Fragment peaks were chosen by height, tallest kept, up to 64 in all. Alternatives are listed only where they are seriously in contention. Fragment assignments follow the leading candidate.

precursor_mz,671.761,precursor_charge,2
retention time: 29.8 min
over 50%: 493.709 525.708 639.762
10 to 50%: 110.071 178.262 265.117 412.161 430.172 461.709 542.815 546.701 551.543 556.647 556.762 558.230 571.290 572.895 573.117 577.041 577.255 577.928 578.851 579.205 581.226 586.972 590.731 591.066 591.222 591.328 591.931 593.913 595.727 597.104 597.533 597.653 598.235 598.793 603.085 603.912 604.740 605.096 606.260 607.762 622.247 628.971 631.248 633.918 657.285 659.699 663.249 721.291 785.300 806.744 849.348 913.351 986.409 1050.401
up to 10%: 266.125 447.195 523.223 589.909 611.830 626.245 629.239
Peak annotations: prec-CH4SO(2+) (639.762); y8(2+) (525.708); y8-CH4SO(2+) (493.709); b3 (430.172); y7-CH4SO (849.348); y6-CH4SO (721.291); y7 (913.351); b4 (558.230); imm(H) (110.071); prec-NH3(2+) (663.249); a2 (265.117); y8-CH4SO (986.409); b3-H2O (412.161); y8 (1050.401); y9-H2O(2+) (581.226); y4 (523.223)
Sequence: YEHQDM(+15.99)NM(+15.99)SR (90%)
Formula: C52H79N17O21S2
Monoisotopic mass: 1341.5078 Da
Backbone bonds with an ion: 4 of 9
Order not shown by the fragments: Y1-E2, D5-M6, N7-R10

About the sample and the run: The sample: organism: Saccharomyces cerevisiae. The digesting enzyme was trypsin. The fragments were produced by HCD.